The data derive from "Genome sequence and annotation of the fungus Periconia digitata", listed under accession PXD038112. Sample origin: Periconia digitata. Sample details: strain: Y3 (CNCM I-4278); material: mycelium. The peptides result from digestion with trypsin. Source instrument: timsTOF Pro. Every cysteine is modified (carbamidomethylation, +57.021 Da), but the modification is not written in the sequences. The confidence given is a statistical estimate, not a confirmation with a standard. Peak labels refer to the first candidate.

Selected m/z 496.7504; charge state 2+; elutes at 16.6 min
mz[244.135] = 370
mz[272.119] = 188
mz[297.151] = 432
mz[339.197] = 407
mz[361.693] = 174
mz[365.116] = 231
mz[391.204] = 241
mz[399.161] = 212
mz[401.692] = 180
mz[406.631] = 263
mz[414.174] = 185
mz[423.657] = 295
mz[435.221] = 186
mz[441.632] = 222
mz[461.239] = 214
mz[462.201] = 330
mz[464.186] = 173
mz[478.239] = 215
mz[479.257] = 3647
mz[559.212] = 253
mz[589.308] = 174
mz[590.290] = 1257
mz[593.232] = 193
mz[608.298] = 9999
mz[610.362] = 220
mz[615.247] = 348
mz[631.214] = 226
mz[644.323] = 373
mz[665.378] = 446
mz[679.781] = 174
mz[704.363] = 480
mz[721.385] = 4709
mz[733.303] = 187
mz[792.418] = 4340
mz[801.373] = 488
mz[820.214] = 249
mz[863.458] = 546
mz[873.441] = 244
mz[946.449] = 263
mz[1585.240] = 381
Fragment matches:
  479.257 y4+
  608.298 y5+
  721.385 y6+
  792.418 y7+
  863.458 y8+
  272.119 b3+
  590.290 y5-H2O+
  704.363 y6-NH3+
  461.239 int. AIEF
Call: EAAIEFANK
P(correct): 99%
Could also be: none
PTMs: none | Formula: C44H69N11O15 | Monoisotopic mass: 991.4975 Da | Mass error: -11.3 ppm | Explained intensity: 75% | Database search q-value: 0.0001 | Organism: Periconia digitata | Neutral mass: 991.486 Da